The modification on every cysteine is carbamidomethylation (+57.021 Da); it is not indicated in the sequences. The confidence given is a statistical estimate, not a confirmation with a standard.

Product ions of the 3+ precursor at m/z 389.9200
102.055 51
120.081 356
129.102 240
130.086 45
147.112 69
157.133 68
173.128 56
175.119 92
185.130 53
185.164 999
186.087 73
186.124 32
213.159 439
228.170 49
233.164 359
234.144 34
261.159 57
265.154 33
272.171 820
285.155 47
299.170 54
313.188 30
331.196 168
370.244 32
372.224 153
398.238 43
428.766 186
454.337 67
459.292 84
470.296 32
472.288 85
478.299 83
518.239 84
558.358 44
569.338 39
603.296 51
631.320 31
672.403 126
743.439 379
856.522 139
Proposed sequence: VLVLANVKPSK
ID confidence: firm
Alternative assignments: none close
PTMs: none
Chemical formula: C54H98N14O14
Monoisotopic mass: 1166.7387 Da
Mass error: -0.4 ppm
Explained intensity: 61%
Bonds covered: 9 of 10
Precursor neutral mass: 1166.738 Da
Stretches of unproven order: V1-L2
Interpreted peaks: 147.11 y1; 234.14 y2; 331.20 y3; 459.29 y4; 558.36 y5; 672.40 y6; 743.44 y7; 372.22 y7^2+; 856.52 y8; 428.77 y8^2+; 478.30 y9^2+; 213.16 b2; 129.10 y1-18; 130.09 y1-17; 313.19 y3-18; 185.16 a2; 157.13 int LA-28; 185.13 int LA; 186.09 int AN; 228.17 int VK; 285.16 int ANV; 299.17 int LAN; 398.24 int VLAN

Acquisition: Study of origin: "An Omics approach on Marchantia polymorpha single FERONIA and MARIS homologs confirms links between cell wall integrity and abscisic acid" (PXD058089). Material from Marchantia polymorpha was analysed. Enzyme used for proteolysis: trypsin. For these measurements the instrument was Q Exactive Plus and fragmentation was done by HCD.